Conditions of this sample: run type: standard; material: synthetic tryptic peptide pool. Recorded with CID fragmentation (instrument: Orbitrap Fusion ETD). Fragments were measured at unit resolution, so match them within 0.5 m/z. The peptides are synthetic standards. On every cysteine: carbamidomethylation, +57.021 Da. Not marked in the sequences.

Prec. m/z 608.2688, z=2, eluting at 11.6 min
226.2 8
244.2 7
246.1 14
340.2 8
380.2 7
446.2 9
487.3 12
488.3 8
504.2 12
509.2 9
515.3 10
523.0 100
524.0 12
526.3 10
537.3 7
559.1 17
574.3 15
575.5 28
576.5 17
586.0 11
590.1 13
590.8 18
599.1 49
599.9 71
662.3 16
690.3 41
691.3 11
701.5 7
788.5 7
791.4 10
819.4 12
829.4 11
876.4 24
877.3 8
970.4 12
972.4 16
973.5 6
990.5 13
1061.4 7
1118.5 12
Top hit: PGANGEGEEEAR
Assignment confidence: 99%
Modifications: none
Elemental formula: C47H74N16O22
Neutral mass: 1214.523 Da
Specificity: one end was not made by the enzyme
Stretches of unproven order: G7-E8, A11-R12
Assignments:
- b_3, 226.2
- y_2, 246.1
- b_4, 340.2
- b_5-NH3, 380.2
- y_4, 504.2
- b_6-NH3, 509.2
- b_6, 526.3
- precursor-H2O^2, 599.1
- y_6, 690.3
- y_6+i, 691.3
- y_7, 819.4
- y_8, 876.4
- y_8+i, 877.3
- b_10, 970.4
- y_9-H2O, 972.4
- y_9, 990.5
- y_10, 1061.4
- y_11, 1118.5